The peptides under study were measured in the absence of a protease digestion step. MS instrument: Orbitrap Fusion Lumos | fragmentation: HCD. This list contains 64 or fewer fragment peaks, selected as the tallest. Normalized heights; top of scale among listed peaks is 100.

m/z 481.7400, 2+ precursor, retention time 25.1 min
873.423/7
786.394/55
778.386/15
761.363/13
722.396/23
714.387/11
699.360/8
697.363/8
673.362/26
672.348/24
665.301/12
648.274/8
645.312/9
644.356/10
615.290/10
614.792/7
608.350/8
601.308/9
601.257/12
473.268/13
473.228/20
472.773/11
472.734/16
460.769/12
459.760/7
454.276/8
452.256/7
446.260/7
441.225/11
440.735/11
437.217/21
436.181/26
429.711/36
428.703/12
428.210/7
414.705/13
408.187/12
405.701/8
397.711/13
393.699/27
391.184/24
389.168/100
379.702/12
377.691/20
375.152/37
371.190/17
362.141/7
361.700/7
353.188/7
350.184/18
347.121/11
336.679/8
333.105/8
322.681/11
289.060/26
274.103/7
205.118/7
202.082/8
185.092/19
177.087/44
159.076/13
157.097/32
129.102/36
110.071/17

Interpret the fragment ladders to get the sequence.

With m/z 481.7400 and charge 2+, the precursor has a neutral mass of 961.465 Da.

The y-ion series, read from the C-terminus, with a start of 19.018 (water plus a proton):
y2 177.087: +158.069 = a gap (could be A + S, or G + T, in either order)
y 665.301: +488.214 = an unresolved gap
y 778.386: +113.085 = L/I
The gap from the last y ion to the whole peptide (MH+) is 184.09, which corresponds to a gap (could be P + S, in either order)

b series from the N-terminal end, starting value H+ (1.007):
b2 185.092: +184.085 = a gap (could be P + S, in either order)
b4 454.276: +269.184 = a gap (could be L/I + R, in either order)
b5 601.308: +147.032 = M(+15.99)
b6 672.348: +71.040 = A
b7 786.394: +114.046 = N
b8 873.423: +87.029 = S
Interval from the last b ion to the full peptide (MH+ less H2O): 71.04 = A

Across the two ladders, b 454.276 to the complement of y 665.301: 156.10 = R

That gives <184.085>LRM(+15.99)ANSA; these steps do not settle the rest. L stands for leucine or isoleucine, which have the same mass.

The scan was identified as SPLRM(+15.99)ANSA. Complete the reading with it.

SP accounts for the 184.085 gap (calc. 184.085).
Peptide mass: 961.465 Da (calculated).

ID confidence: 99%
Assignments: 157.10 (a2); 159.08 (y2-H2O); 177.09 (y2); 185.09 (b2); 274.10 (y3-NH3); 336.68 (b6^2); 393.70 (b7^2); 428.21 (b8-H2O^2); 428.70 (b8-NH3^2); 429.71 (y8-NH3^2); 437.22 (b8^2); 454.28 (b4); 472.73 (p-H2O^2); 473.23 (p-NH3^2); 601.31 (b5); 608.35 (b6-CH4SO); 644.36 (a6); 648.27 (y6-NH3); 665.30 (y6); 672.35 (b6); 699.36 (internal-PLRM(+15.99)AN); 714.39 (y7-CH4SO); 722.40 (b7-CH4SO); 761.36 (y7-NH3); 778.39 (y7); 786.39 (b7); 873.42 (b8)